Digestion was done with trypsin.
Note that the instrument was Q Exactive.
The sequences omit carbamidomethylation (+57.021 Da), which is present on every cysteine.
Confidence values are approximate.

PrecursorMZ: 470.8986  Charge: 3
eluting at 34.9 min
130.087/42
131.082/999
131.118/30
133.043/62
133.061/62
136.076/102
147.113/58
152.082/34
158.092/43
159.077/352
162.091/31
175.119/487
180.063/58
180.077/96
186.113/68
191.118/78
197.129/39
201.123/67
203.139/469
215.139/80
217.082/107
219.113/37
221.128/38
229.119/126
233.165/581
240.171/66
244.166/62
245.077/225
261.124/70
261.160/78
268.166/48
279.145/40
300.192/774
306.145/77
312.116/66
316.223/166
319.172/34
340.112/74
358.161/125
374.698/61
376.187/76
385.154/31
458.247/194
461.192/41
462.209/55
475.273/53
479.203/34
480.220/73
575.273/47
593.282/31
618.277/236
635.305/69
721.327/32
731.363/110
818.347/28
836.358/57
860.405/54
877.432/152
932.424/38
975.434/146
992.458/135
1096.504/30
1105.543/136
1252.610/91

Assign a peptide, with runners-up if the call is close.
SAFIDELCGSRR
Posterior probability: 98%

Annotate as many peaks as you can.
175.119 (y1 +R), 475.273 (y4 +GSR), 635.305 (y5 +C), 374.698 (y6^2+ +L), 877.432 (y7 +E), 992.458 (y8 +D), 1105.543 (y9 +I), 1252.610 (y10 +F), 159.077 (b2 +SA), 306.145 (b3 +F), 158.092 (y1-NH3), 458.247 (y4-NH3), 618.277 (y5-NH3), 731.363 (y6-NH3), 860.405 (y7-NH3), 975.434 (b9-H2O), 131.082 (a2), 191.118 (AF-CO internal), 201.123 (ID-CO internal), 217.082 (DE-CO internal), 219.113 (AF internal), 229.119 (ID internal), 233.165 (FI-CO internal), 245.077 (DE internal), 261.160 (FI internal), 358.161 (IDE internal), 376.187 (FID internal), 461.192 (CGSR internal), 133.043 (imm(C(cam)))

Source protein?
Extracellular matrix protein 1 (ECM1, F6QYS3), residues 488 to 499.

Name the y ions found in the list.
y1, y4, y5, y6, y7, y8, y9 and y10.